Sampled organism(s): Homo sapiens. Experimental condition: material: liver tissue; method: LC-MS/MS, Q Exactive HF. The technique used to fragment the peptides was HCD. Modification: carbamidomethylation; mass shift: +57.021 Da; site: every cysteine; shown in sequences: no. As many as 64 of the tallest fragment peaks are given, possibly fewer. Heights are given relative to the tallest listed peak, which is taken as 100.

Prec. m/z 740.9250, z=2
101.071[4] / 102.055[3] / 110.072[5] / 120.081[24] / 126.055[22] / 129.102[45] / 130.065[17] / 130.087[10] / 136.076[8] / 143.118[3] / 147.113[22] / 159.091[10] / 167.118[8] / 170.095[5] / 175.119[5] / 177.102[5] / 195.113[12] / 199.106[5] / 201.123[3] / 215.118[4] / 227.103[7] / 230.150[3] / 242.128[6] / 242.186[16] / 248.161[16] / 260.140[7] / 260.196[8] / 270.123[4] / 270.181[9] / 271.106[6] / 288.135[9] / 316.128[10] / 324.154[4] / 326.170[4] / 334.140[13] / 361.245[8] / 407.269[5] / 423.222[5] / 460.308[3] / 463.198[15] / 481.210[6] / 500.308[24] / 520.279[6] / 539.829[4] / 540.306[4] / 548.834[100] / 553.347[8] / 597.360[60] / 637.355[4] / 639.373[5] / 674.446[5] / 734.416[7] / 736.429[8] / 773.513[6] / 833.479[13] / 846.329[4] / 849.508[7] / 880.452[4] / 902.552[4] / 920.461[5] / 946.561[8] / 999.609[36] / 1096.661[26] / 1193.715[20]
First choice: WTPPPEVTLVLTK (prob. 99%)
Molecular formula: C71H113N15O19 | Calculated monoisotopic mass: 1479.8337 Da | Matched intensity: 65% | Cleavages seen: 10 of 12 | Observed mass: 1479.835 Da
Explained peaks: y10^2 at 548.834; y11^2 at 597.360; y1-H2O at 129.102; y9 at 999.609; y10 at 1096.661; y9^2 at 500.308; y1 at 147.113; y11 at 1193.715; y2 at 248.161; internal-PP at 195.113; y1-NH3 at 130.087; Imm-W at 159.091; b2 at 288.135; y3 at 361.245; internal-PP-CO at 167.118; internal-PE at 227.103; a2 at 260.140; internal-PPPEV at 520.279; y7 at 773.513; y12-NH3^2 at 639.373; internal-PPEV at 423.222; y6 at 674.446; internal-TP at 199.106; internal-PPEVTL at 637.355; internal-PEV at 326.170; internal-PPE at 324.154; internal-PEVTL at 540.306; y8 at 902.552; y10-H2O^2 at 539.829; b2-H2O at 270.123; Imm-E at 102.055; y4 at 460.308; internal-VT at 201.123; y2-H2O at 230.150